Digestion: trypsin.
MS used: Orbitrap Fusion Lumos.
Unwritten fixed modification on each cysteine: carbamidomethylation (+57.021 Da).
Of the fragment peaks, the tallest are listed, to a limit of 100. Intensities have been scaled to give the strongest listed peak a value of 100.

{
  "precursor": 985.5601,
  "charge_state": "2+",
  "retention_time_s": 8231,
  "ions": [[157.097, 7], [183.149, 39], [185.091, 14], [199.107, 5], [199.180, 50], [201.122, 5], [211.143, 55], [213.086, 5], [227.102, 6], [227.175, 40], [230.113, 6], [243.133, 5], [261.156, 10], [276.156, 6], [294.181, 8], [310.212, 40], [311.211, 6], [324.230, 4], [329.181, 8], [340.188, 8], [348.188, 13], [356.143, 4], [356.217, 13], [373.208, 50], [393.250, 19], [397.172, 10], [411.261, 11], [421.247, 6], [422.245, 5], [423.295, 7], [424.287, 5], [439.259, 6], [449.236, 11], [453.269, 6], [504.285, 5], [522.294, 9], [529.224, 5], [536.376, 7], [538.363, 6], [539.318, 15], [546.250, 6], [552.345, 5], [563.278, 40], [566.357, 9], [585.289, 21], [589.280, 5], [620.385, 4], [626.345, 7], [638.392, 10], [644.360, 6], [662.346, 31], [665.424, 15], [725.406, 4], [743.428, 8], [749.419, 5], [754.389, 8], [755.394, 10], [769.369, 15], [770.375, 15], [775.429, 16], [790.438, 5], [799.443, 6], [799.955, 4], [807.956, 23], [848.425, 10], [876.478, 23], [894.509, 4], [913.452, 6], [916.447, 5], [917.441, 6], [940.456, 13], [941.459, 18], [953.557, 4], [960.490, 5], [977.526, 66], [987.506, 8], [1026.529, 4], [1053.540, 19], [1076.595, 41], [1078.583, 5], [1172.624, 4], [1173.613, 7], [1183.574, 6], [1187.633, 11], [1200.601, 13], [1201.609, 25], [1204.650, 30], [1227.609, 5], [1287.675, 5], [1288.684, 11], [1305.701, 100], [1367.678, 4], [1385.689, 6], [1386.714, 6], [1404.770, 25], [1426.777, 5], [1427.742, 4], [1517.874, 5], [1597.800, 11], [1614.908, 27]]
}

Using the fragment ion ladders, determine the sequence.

The precursor has m/z 985.5601 and charge 2+, which gives a neutral mass of 1969.106 Da.

Series: y; read from: C-terminus; start: water plus a proton (19.018):
y2 261.156: +242.138 = possibly E + L/I, or K + N
y3 348.188: +87.032 = S
y4 449.236: +101.048 = T
y5 563.278: +114.042 = N
y6 662.346: +99.068 = V
y7 775.429: +113.083 = L/I
y8 876.478: +101.049 = T
y9 977.526: +101.048 = T
y10 1076.595: +99.069 = V
y11 1204.650: +128.055 = Q
y12 1305.701: +101.051 = T
y13 1404.770: +99.069 = V
y15 1614.908: +210.138 = possibly L/I + P
MH+ - last y ion: 355.20 = a gap that this step does not resolve

b ladder, read from the N-terminal end, beginning with a proton (1.007):
b2 227.175: +226.168 = a gap consistent with L/I + L/I
b3 356.217: +129.042 = E
b4 453.269: +97.052 = P
b5 566.357: +113.088 = L/I
b6 665.424: +99.067 = V

Reading, N- to C-terminus: <226.168>EPLVTQVTTLVNTS<242.138> (unresolved stretches are given as masses). Each L may be isoleucine.

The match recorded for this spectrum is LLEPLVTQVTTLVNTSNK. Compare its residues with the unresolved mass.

226.168 = LL (calculated 226.168)
242.138 = NK (calculated 242.138)
Peptide mass: 1969.110 Da (calculated).

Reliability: very likely
Other contenders: LLEPLVTQVTTLVNTNSK: long shot
Peak annotations (best match):
261.156 → y2 +NK
348.188 → y3 +S
449.236 → y4 +T
563.278 → y5 +N
662.346 → y6 +V
775.429 → y7 +L
876.478 → y8 +T
977.526 → y9 +T
1076.595 → y10 +V
1204.650 → y11 +Q
1305.701 → y12 +T
1404.770 → y13 +V
1614.908 → y15 +PL
807.956 → y15^2+
227.175 → b2 +LL
356.217 → b3 +E
453.269 → b4 +P
566.357 → b5 +L
665.424 → b6 +V
546.250 → y5-NH3
1187.633 → y11-NH3
1288.684 → y12-NH3
799.443 → y15-NH3^2+
199.180 → a2
538.363 → a5
183.149 → int(PL-CO)
199.107 → int(EP-CO)
201.122 → int(VT)
211.143 → int(PL)
227.102 → int(EP)
230.113 → int(TQ)
243.133 → int(LE)
310.212 → int(PLV)
329.181 → int(VTQ)
340.188 → int(LEP)
411.261 → int(PLVT)
539.318 → int(PLVTQ)